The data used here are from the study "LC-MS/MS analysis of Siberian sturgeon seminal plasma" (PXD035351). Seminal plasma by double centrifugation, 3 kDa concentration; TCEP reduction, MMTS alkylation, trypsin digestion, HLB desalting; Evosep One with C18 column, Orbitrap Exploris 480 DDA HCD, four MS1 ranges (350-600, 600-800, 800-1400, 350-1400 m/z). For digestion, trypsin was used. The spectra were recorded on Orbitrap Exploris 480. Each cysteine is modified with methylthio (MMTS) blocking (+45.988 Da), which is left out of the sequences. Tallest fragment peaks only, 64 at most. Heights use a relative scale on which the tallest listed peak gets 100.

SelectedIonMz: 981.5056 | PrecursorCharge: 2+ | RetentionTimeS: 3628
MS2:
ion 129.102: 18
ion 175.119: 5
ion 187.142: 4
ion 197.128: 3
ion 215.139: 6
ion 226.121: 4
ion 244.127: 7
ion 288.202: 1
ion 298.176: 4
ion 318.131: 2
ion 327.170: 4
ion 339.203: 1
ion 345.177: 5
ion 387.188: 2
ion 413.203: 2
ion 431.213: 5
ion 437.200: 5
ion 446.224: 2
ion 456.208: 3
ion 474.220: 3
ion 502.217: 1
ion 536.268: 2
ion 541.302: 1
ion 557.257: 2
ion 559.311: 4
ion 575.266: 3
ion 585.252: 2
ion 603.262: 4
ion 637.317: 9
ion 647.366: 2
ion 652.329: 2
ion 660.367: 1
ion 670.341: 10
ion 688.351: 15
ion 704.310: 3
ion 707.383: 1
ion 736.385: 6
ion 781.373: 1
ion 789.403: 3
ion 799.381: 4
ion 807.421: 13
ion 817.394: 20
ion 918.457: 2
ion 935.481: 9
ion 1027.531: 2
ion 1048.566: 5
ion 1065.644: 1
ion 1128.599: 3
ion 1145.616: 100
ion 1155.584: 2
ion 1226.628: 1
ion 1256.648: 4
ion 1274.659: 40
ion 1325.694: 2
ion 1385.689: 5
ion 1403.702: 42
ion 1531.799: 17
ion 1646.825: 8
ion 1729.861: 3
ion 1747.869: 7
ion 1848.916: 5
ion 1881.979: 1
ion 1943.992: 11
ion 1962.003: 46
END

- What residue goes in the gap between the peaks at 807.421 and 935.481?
  Observed difference: 128.060. Matching residue: glutamine (Q). Residue mass: 128.059.

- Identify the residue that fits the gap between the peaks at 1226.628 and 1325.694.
  Gap 99.066: valine (V), residue mass 99.068.

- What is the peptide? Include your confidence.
  1. LTTDKEEPLQAVTVCLR (confidence 99%)

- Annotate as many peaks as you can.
  y1+ at 175.119; a2+ at 187.142; b2-H2O+ at 197.128; b2+ at 215.139; internal DK at 244.127; y2+ at 288.202; b3-H2O+ at 298.176; internal TTD at 318.131; internal PLQ at 339.203; internal TDK at 345.177; internal KEE at 387.188; b4-H2O+ at 413.203; b4+ at 431.213; y3+ at 437.200; internal TTDK at 446.224; internal TDKE at 474.220; internal DKEE at 502.217; y4+ at 536.268; b5-H2O+ at 541.302; b5+ at 559.311; y5+ at 637.317; b6-H2O+ at 670.341; b6+ at 688.351; y6+ at 736.385; a7+ at 789.403; b7-H2O+ at 799.381; y7+ at 807.421; b7+ at 817.394; y8-NH3+ at 918.457; y8+ at 935.481; b9+ at 1027.531; y9+ at 1048.566; y10-NH3+ at 1128.599; y10+ at 1145.616; b10+ at 1155.584; b11+ at 1226.628; y11-H2O+ at 1256.648; y11+ at 1274.659; b12+ at 1325.694; y12-H2O+ at 1385.689; y12+ at 1403.702; y13+ at 1531.799; y14+ at 1646.825; y15-H2O+ at 1729.861; y15+ at 1747.869; y16+ at 1848.916; prec+ at 1962.003

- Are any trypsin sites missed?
  Total missed: 1 (after K5).

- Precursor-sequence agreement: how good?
  The calculated value is m/z 981.5054, and the resulting error is +0.2 ppm.

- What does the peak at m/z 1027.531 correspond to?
  m/z 1027.531: b9+, the first 9 residues (LTTDKEEPL), charge 1+.

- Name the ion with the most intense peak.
  At m/z 1145.616 the ion is y10+, which denotes the last 10 residues (PLQAVTVCLR), charge 1+.